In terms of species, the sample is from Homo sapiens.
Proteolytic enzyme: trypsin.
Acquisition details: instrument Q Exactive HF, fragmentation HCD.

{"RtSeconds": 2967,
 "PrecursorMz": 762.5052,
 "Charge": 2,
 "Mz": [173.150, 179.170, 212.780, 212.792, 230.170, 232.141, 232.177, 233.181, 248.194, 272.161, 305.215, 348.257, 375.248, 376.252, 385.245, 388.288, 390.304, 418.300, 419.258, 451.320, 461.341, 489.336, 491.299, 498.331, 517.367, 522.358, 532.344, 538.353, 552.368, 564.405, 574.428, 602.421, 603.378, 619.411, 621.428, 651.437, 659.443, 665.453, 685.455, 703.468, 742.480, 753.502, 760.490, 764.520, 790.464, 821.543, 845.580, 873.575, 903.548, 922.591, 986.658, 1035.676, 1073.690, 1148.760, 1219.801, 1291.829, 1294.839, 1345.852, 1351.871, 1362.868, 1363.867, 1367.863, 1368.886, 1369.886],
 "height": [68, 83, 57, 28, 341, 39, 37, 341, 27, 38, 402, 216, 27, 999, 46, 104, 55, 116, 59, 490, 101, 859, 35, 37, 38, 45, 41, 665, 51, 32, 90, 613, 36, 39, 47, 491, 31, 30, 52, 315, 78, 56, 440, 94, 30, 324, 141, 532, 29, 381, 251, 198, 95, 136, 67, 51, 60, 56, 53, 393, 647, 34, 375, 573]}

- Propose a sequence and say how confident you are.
  [TMTpro]-ALLTGIISK[TMTpro]
How sure: 0.99

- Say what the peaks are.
  272.16 = LTG internal | 305.22 = intact tag | 348.26 = a1 | 376.25 = b1 | 385.25 = LLTG internal | 451.32 = y1 | 461.34 = a2 | 489.34 = b2 | 538.35 = y2 | 574.43 = a3 | 602.42 = b3 | 651.44 = y3 | 685.46 = b4-H2O | 703.47 = b4 | 742.48 = b5-H2O | 753.50 = parent-H2O²⁺ | 760.49 = b5 | 764.52 = y4 | 821.54 = y5 | 845.58 = a6 | 873.58 = b6 | 922.59 = y6 | 986.66 = b7 | 1035.68 = y7 | 1073.69 = b8 | 1148.76 = y8

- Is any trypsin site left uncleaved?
  Zero.

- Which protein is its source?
  Nuclear pore complex protein Nup205 (NUP205, Q92621), residues 1674 to 1682.

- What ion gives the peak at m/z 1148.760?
  The ion y8 gives the peak at m/z 1148.760; it corresponds to the last 8 residues (LLTGIISK), charge 1+.